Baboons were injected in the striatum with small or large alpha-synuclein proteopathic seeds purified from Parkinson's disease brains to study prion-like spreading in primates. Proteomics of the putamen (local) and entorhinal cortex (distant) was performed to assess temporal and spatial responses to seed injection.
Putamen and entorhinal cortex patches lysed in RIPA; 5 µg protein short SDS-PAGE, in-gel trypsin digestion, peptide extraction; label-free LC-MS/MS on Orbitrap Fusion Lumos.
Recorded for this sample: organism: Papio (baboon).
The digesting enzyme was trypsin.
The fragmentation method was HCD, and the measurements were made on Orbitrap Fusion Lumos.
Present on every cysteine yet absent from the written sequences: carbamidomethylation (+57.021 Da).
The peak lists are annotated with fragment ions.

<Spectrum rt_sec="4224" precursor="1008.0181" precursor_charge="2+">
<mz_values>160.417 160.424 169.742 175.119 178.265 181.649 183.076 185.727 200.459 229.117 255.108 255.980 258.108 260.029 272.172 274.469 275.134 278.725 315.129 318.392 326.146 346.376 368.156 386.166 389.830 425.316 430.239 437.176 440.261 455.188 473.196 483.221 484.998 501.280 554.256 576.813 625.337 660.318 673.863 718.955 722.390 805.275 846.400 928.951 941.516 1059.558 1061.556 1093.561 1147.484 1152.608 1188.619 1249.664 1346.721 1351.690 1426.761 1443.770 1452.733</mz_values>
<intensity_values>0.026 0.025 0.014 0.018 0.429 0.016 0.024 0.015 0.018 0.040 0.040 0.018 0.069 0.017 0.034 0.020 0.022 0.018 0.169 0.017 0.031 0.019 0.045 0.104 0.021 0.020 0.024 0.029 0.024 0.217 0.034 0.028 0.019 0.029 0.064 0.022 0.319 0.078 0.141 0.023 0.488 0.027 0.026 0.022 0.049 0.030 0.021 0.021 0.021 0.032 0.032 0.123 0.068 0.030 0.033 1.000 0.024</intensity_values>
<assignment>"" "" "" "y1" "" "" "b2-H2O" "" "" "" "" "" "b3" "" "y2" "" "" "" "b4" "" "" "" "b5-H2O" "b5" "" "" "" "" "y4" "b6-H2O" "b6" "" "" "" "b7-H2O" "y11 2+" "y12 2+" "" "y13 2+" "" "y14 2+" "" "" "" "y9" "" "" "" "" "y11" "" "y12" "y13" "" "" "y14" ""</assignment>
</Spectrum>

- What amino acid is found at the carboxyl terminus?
  R = arginine.

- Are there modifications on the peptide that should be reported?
  Yes, the peptide carries acetylation on the N-terminus.

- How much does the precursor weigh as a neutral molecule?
  A neutral mass of 2014.022 Da follows from (m/z − 1.00728) × 2.

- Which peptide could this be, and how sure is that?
  (+42.01)-SAGGASVPPPPNPAVSFPAPR - 99%

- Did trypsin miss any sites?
  Zero missed sites.

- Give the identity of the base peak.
  The ion y14 accounts for m/z 1443.770: the last 14 residues (PPPPNPAVSFPAPR), charge 1+.